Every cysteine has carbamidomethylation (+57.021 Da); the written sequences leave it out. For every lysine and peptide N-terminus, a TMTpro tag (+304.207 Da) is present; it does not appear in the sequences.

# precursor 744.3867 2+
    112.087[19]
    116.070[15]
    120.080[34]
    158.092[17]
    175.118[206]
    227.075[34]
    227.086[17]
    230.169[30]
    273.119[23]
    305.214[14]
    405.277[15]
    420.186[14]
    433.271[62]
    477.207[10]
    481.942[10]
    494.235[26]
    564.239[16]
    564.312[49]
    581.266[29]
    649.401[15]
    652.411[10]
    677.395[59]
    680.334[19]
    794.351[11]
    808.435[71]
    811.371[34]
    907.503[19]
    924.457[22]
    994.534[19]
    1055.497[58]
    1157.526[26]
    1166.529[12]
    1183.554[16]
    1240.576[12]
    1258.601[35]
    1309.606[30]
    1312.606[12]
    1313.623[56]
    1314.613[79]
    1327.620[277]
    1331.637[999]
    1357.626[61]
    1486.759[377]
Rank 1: QMLMVSGFDR
Assignment confidence: 99%
Next best: none in contention
Monoisotopic mass: 1486.7597 Da; Error: -0.6 ppm; Cleavages seen: 7 of 9; Order taken from the database: G7-D9
What each peak is:
175.12  y1+
494.24  y4+
581.27  y5+
680.33  y6+
811.37  y7+
924.46  y8+
1055.50  y9+
433.27  b1+
564.31  b2+
677.40  b3+
808.44  b4+
907.50  b5+
994.53  b6+
158.09  y1-NH3+
273.12  y2-NH3+
420.19  y3-NH3+
477.21  y4-NH3+
564.24  y5-NH3+
794.35  y7-NH3+
405.28  a1+
649.40  a3+
112.09  R-NH3 immonium
120.08  F immonium
305.21  tag ion

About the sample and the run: Digestion: trypsin. What were the spectra measured on? Orbitrap Exploris 480. Processing: isotope clusters collapsed and converted to charge 1; other peaks left as measured.